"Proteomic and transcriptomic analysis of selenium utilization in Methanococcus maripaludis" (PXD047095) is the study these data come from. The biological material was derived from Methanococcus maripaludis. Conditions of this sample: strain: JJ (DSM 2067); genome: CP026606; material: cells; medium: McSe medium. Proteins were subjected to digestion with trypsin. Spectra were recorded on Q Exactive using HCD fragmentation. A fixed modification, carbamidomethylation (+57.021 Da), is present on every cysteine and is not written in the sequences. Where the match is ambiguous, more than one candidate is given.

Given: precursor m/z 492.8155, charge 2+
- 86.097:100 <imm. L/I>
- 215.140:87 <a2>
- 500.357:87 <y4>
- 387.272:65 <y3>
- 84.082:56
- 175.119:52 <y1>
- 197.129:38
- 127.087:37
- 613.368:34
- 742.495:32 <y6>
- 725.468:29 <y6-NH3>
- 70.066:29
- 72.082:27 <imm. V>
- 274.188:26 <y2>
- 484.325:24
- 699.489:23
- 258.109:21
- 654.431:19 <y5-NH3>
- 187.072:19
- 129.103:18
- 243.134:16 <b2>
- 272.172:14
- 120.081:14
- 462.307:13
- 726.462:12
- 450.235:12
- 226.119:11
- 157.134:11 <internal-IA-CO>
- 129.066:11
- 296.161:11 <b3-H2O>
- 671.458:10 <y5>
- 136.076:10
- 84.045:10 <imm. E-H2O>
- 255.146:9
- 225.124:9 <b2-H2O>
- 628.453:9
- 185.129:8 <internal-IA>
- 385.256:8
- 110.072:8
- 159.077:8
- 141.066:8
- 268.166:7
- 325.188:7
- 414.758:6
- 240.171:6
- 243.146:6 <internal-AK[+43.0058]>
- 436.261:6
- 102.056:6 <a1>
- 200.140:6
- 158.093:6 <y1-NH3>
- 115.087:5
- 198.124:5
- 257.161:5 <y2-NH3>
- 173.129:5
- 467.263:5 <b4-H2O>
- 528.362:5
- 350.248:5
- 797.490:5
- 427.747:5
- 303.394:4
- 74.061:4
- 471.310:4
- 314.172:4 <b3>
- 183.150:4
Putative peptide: EIAK[+43.0058]ILVR
Reliability: low, 45%
Other contenders: EIAK[+43.0058]IIVR (low, 45%)
Neutral mass: 983.616 Da